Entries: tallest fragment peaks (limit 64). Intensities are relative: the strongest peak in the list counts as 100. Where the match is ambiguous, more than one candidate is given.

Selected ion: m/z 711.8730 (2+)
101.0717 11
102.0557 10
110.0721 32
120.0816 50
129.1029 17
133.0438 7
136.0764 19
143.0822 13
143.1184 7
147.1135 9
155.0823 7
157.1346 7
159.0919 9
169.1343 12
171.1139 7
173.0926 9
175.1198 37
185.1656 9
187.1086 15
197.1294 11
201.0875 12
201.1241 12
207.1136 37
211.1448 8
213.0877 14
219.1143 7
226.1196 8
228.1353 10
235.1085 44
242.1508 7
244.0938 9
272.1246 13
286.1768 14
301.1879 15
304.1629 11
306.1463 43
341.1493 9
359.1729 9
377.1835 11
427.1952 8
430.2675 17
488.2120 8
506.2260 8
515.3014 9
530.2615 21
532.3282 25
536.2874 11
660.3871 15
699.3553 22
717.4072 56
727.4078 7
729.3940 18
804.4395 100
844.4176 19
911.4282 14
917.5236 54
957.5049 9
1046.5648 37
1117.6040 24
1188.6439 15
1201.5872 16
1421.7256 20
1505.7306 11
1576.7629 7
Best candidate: SFAAELSGGAPFLR (99%)
Mods: none
Monoisotopic mass: 1421.7303 Da
Cleavages seen: 9 of 13
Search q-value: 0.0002
Source protein: Glutathione-binding protein GsiB (gsiB, A0ABY3Z012)
Residues: 145-158
Observed mass: 1421.731 Da
Stretches of unproven order: S1-F2, G9-A10, P11-L13
Peak identities:
ion	m/z
y1	175.1198
y4	532.3282
y6	660.3871
y7	717.4072
y8	804.4395
y9	917.5236
y10	1046.5648
y11	1117.6040
y12	1188.6439
b2	235.1085
b3	306.1463
b4	377.1835
b5	506.2260
y4-NH3	515.3014
b4-H2O	359.1729
b5-H2O	488.2120
a2	207.1136
int AA	143.0822
int AE-CO	173.0926
int AE	201.0875
int LS	201.1241
int FA	219.1143
int GAP	226.1196
int AAE	272.1246
Imm-E	102.0557
Imm-F	120.0816

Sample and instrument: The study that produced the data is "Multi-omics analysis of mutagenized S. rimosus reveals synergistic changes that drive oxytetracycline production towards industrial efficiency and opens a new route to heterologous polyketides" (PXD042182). The sample is from Streptomyces rimosus subsp. rimosus. The sample: material: cells. Protease: trypsin. MS instrument: Q Exactive HF. The software merged each recognised isotope cluster into one peak at charge 1.